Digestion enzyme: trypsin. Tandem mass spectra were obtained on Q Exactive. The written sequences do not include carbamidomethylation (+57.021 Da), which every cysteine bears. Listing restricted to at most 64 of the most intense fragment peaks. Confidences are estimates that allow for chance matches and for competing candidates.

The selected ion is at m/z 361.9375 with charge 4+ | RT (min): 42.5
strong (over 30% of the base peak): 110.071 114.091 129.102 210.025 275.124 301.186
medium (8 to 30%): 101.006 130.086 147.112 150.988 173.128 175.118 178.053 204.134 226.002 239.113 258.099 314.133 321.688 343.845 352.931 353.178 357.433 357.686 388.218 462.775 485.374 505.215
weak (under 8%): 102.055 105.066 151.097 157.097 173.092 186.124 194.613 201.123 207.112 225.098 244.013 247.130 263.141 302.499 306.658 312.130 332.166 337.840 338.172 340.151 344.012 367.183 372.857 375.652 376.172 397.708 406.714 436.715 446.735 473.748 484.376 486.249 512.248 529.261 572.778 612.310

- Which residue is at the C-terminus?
  Lysine, written K.

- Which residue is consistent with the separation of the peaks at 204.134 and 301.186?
  The spacing of 97.052 matches proline (P), whose residue mass is 97.053.

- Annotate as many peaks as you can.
  147.112 y1 +K, 204.134 y2 +G, 301.186 y3 +P, 151.097 y3^2+, 388.218 y4 +S, 194.613 y4^2+, 263.141 y5^2+ +H, 612.310 y6 +S, 306.658 y6^2+, 406.714 y8^2+ +SL, 275.124 b2 +HH, 376.172 b3 +T, 505.215 b4 +E, 529.261 b9^2+, 353.178 b9^3+, 572.778 b10^2+ +S, 129.102 y1-H2O, 130.086 y1-NH3, 186.124 y2-H2O, 397.708 y8-H2O^2+, 247.130 a2, 357.433 precursor-H2O^4+, 173.128 int. SL-CO, 201.123 int. SL, 225.098 int. SH, 239.113 int. HT, 312.130 int. SHS, 102.055 imm E, 110.071 imm H, 357.686 precursor-H2O^4+ 13C

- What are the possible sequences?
  HHTEKSLSHSPGK (confidence 0.99)

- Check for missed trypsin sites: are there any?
  Yes; the enzyme missed 1, after K5.

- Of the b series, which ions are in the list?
  b2, b3, b4, b9 and b10.

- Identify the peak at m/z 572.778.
  The peak at m/z 572.778 is assigned to b10^2+, which represents the first 10 residues (HHTEKSLSHS), charge 2+.